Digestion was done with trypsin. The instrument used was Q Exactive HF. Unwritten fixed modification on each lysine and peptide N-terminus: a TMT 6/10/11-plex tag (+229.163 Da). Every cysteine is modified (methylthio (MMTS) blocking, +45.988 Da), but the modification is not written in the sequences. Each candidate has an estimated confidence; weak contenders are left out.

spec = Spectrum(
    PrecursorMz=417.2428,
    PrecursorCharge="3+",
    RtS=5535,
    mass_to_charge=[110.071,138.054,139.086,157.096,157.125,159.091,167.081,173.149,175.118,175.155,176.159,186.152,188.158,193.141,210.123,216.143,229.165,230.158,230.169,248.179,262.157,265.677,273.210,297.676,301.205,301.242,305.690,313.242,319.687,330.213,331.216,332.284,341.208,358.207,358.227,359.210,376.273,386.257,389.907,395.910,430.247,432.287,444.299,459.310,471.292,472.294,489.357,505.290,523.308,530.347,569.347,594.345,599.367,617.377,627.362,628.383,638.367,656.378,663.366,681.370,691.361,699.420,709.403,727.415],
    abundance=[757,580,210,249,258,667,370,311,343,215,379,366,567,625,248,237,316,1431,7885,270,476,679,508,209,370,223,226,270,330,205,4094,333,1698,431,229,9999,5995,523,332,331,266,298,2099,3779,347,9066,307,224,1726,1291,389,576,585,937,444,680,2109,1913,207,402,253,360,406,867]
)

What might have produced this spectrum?
ELPSAM[Oxidation]K
Estimated confidence: very high, 99%

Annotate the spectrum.
y2-CH4SO++: 230.158
intact tag: 230.169
y2++: 262.157
y3-CH4SO++: 265.677
y3++: 297.676
a1: 331.216
b1: 359.210
y1: 376.273
prec-CH4SO+++: 395.910
a2: 444.299
y2-CH4SO: 459.310
b2: 472.294
y2: 523.308
y3-CH4SO: 530.347
b3: 569.347
y3: 594.345
y4-CH4SO: 617.377
a4: 628.383
b4-H2O: 638.367
b4: 656.378
y4-H2O: 663.366
y4: 681.370
a5: 699.420
b5-H2O: 709.403
b5: 727.415

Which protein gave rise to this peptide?
Annexin A2 (Anxa2, Q07936, Rattus norvegicus), residues 82 to 88; the same sequence is also encoded elsewhere (other genes: 1).

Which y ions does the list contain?
y1, y2, y3 and y4.

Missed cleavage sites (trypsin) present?
There are none.

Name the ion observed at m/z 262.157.
That's y2++ at m/z 262.157, in other words the last 2 residues (MK), charge 2+.